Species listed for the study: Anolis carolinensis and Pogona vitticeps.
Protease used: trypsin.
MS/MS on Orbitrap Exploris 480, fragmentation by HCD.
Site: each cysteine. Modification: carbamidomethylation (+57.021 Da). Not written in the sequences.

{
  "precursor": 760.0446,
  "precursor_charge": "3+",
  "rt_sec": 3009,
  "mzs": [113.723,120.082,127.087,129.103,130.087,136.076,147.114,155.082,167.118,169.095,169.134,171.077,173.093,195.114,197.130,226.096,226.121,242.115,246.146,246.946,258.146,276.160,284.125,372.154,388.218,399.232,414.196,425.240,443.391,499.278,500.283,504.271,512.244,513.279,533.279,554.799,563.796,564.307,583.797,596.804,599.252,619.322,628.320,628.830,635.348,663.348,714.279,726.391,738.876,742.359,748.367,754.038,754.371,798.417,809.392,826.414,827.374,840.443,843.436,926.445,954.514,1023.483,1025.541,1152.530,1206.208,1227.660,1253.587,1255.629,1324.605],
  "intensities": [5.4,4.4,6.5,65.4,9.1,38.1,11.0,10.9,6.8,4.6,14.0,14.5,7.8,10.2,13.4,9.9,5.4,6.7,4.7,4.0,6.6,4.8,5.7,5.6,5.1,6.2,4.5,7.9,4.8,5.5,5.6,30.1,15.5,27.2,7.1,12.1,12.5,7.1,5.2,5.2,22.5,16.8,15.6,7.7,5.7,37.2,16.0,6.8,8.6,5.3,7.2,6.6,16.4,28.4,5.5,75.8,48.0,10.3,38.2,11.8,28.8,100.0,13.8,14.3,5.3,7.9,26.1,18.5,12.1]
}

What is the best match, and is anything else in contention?
RLETYYKATEPVIDCYEK
Est. probability: 99%

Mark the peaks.
147.114 [y1 +K], 276.160 [y2 +E], 599.252 [y4 +CY], 714.279 [y5 +D], 827.374 [y6 +I], 926.445 [y7 +V], 1023.483 [y8 +P], 512.244 [y8++], 1152.530 [y9 +E], 1253.587 [y10 +T], 1324.605 [y11 +A], 399.232 [b3 +RLE], 500.283 [b4 +T], 663.348 [b5 +Y], 826.414 [b6 +Y], 954.514 [b7 +K], 1025.541 [b8 +A], 513.279 [b8++], 563.796 [b9++ +T], 1255.629 [b10 +E], 628.320 [b10++], 726.391 [b12++ +PV], 840.443 [b14++ +ID], 129.103 [y1-H2O], 130.087 [y1-NH3], 258.146 [y2-H2O], 127.087 [b2-NH3++], 809.392 [b6-NH3], 504.271 [b8-H2O++], 554.799 [b9-H2O++], 619.322 [b10-H2O++], 798.417 [a6], 754.038 [p-H2O+++], 754.371 [p-NH3+++], 155.082 [int. AT-H2O], 169.134 [int. PV-CO], 173.093 [int. AT], 197.130 [int. PV], 425.240 [int. PVID], 136.076 [Y immonium]

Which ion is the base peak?
You are looking at y8 at m/z 1023.483, which corresponds to the last 8 residues (PVIDCYEK), charge 1+.

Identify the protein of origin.
Adenylate kinase isoenzyme 1 (AK1, A0A6J0TPN0, Pogona vitticeps), residues 150 to 167.

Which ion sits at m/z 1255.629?
The ion b10 accounts for m/z 1255.629: the first 10 residues (RLETYYKATE), charge 1+.